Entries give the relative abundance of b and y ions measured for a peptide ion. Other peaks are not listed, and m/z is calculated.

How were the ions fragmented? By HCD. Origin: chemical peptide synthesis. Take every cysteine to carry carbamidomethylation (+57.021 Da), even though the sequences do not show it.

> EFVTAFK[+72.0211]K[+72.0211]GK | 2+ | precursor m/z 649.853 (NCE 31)
147.1128/37 "y_1"
204.1343/27 "y_2"
277.1183/90 "b_2"
376.1867/28 "b_3"
404.2504/61 "y_3"
411.7396/2 "y_6++"
477.2344/3 "b_4"
548.2897/2 "b_8++"
604.3665/51 "y_4"
751.4349/38 "y_5"
822.4720/49 "y_6"
923.5197/100 "y_7"
1022.5881/19 "y_8"
1095.5721/1 "b_8"

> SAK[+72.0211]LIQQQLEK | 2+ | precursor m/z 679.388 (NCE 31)
147.1128/16 "y_1"
159.0764/9 "b_2"
276.1554/9 "y_2"
293.1840/1 "b_5++"
359.1925/100 "b_3"
389.2395/6 "y_3"
421.2425/1 "b_7++"
472.2766/21 "b_4"
485.2718/1 "b_8++"
517.2980/9 "y_4"
541.8138/1 "b_9++"
585.3607/6 "b_5"
600.3533/8 "y_9++"
645.3566/14 "y_5"
713.4192/1 "b_6"
773.4152/33 "y_6"
841.4778/1 "b_7"
886.4993/56 "y_7"
969.5364/1 "b_8"
999.5833/47 "y_8"
1082.6205/1 "b_9"
1199.6995/7 "y_9"
1211.6631/1 "b_10"

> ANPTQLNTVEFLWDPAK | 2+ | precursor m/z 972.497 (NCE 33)
147.1128/22 "y_1"
186.0873/19 "b_2"
218.1499/12 "y_2"
283.1401/6 "b_3"
315.2027/100 "y_3"
384.1878/5 "b_4"
430.2296/30 "y_4"
512.2463/2 "b_5"
616.3090/26 "y_5"
625.3304/8 "b_6"
729.3930/14 "y_6"
876.4614/22 "y_7"
879.9567/5 "y_15++"
1005.5040/28 "y_8"
1104.5724/18 "y_9"
1205.6201/20 "y_10"
1319.6631/38 "y_11"
1432.7471/28 "y_12"
1560.8057/7 "y_13"
1661.8534/5 "y_14"
1758.9061/3 "y_15"

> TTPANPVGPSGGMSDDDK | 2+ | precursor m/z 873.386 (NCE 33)
147.1128/9 "y_1"
203.1026/7 "b_2"
262.1397/9 "y_2"
371.1925/5 "b_4"
579.2256/10 "y_5"
631.2719/17 "y_13++"
688.2933/7 "y_14++"
767.2876/11 "y_7"
772.3383/9 "y_16++"
824.3091/14 "y_8"
911.3411/4 "y_9"
1008.3939/37 "y_10"
1065.4153/93 "y_11"
1164.4838/13 "y_12"
1261.5365/100 "y_13"
1375.5795/13 "y_14"
1543.6693/7 "y_16"

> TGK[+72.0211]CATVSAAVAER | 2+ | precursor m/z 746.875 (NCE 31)
159.0764/39 "b_2"
175.1190/58 "y_1"
352.1903/5 "y_7++"
359.1925/55 "b_3"
375.1987/14 "y_3"
474.2671/14 "y_4"
519.2231/3 "b_4"
545.3042/10 "y_5"
590.2603/6 "b_5"
616.3413/8 "y_6"
667.8403/4 "y_12++"
696.3510/1 "y_13++"
703.3734/100 "y_7"
802.4418/17 "y_8"
903.4894/44 "y_9"
974.5266/28 "y_10"
1334.6732/2 "y_12"
1391.6947/6 "y_13"

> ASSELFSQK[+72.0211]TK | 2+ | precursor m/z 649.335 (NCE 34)
147.1128/14 "y_1"
159.0764/12 "b_2"
246.1084/4 "b_3"
248.1605/5 "y_2"
375.1510/7 "b_4"
448.2766/22 "y_3"
462.2635/8 "y_7++"
525.7587/3 "b_9++"
576.3351/11 "y_4"
663.3672/60 "y_5"
810.4356/100 "y_6"
923.5197/40 "y_7"
1050.5103/6 "b_9"
1052.5623/12 "y_8"
1139.5942/9 "y_9"

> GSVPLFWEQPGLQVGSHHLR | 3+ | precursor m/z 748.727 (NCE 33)
145.0608/4 "b_2"
175.1190/34 "y_1"
244.1292/9 "b_3"
288.2030/30 "y_2"
425.2619/21 "y_3"
552.3071/9 "y_10++"
600.8334/46 "y_11++"
601.3344/43 "b_6"
649.3528/10 "y_5"
706.3743/44 "y_6"
729.3840/11 "y_13++"
805.4427/41 "y_7"
822.4237/17 "y_14++"
895.9579/10 "y_15++"
933.5013/26 "y_8"
952.4999/10 "y_16++"
1001.0263/11 "y_17++"
1103.6068/10 "y_10"
1200.6597/100 "y_11"
1328.7181/11 "y_12"
1457.7607/12 "y_13"

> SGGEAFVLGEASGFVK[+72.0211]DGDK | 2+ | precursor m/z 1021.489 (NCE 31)
145.0608/3 "b_2"
147.1128/13 "y_1"
202.0822/10 "b_3"
319.1612/20 "y_3"
331.1248/31 "b_4"
402.1619/44 "b_5"
434.1881/37 "y_4"
548.2695/2 "y_10++"
549.2303/48 "b_6"
634.3043/48 "y_5"
648.2988/49 "b_7"
733.3727/36 "y_6"
747.3777/2 "y_14++"
761.3828/37 "b_8"
818.4043/2 "b_9"
820.9119/3 "y_15++"
856.4305/2 "y_16++"
880.4411/11 "y_7"
937.4625/26 "y_8"
947.4469/14 "b_10"
1018.4840/2 "b_11"
1024.4945/42 "y_9"
1095.5317/42 "y_10"
1281.5957/100 "y_12"
1309.6060/3 "b_14"
1394.6798/70 "y_13"
1408.6743/3 "b_15"
1493.7482/26 "y_14"
1640.8167/9 "y_15"
1895.8657/1 "b_19"
1954.9392/1 "y_19"

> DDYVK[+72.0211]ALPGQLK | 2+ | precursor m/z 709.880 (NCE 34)
147.1128/6 "y_1"
231.0612/10 "b_2"
260.1969/5 "y_2"
388.2554/2 "y_3"
394.1245/33 "b_3"
439.2187/1 "b_7++"
445.2769/6 "y_4"
463.7871/4 "y_8++"
493.1929/7 "b_4"
513.3213/1 "y_9++"
542.3297/100 "y_5"
655.4138/23 "y_6"
693.3090/3 "b_5"
726.4509/37 "y_7"
764.3461/2 "b_6"
877.4302/1 "b_7"
926.5670/40 "y_8"
1025.6354/8 "y_9"

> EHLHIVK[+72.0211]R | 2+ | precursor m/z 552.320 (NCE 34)
175.1190/14 "y_1"
267.1088/61 "b_2"
362.7269/15 "y_5++"
375.2350/8 "y_2"
380.1928/30 "b_3"
419.2689/8 "y_6++"
474.3035/28 "y_3"
487.7983/13 "y_7++"
517.2518/5 "b_4"
587.3875/47 "y_4"
630.3358/3 "b_5"
724.4464/100 "y_5"
729.4042/2 "b_6"
837.5305/59 "y_6"
929.5203/1 "b_7"

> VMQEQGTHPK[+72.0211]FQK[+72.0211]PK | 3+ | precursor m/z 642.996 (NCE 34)
147.1128/18 "y_1"
231.1162/18 "b_2"
244.1656/81 "y_2"
359.1747/5 "b_3"
444.2816/18 "y_3"
488.2173/4 "b_4"
508.7924/37 "y_7++"
572.3402/6 "y_4"
577.3218/12 "y_8++"
656.3564/32 "y_10++"
719.4086/17 "y_5"
720.3857/15 "y_11++"
784.9070/32 "y_12++"
848.9363/29 "y_13++"
914.4565/21 "y_14++"
919.5247/8 "y_6"
1016.5775/100 "y_7"
1153.6365/11 "y_8"
1311.7056/10 "y_10"

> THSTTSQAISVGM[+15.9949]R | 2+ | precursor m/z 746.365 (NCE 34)
239.1139/100 "b_2"
326.1459/19 "b_3"
427.1936/5 "b_4"
565.2762/8 "y_5"
678.3604/6 "y_6"
695.8408/7 "y_13++"
749.3975/5 "y_7"
1065.5358/12 "y_10"
1166.5834/9 "y_11"
1253.6155/26 "y_12"